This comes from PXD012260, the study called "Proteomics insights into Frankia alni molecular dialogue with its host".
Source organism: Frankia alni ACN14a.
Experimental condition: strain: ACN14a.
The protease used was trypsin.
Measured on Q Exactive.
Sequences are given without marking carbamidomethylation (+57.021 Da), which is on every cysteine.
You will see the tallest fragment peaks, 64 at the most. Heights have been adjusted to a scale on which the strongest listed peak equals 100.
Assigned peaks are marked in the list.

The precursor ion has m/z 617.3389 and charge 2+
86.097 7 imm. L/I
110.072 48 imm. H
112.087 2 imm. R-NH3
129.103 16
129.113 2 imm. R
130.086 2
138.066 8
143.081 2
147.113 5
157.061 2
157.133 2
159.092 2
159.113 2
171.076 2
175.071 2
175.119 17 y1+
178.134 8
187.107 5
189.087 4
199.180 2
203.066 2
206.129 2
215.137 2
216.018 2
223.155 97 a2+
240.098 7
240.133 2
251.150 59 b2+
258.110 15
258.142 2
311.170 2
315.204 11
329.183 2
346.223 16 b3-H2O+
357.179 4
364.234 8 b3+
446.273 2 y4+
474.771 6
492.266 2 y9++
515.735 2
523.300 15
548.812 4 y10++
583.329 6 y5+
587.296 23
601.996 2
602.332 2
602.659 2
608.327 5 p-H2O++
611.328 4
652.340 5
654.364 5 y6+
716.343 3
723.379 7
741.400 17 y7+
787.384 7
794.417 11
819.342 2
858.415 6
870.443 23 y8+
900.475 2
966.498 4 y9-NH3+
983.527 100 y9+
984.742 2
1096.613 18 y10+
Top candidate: HIIESAHASLR
P(correct): 99%
Chemical formula: C53H88N18O16
Calculated mass: 1232.6626 Da
Error: +0.5 ppm
Bond coverage: 8 of 10
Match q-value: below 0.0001
Protein: Potassium channel beta chain (FRAAL5130, Q0RFH3)
Protein's organism: Frankia alni
Precursor neutral mass: 1232.663 Da
Order not shown by the fragments: A8-L10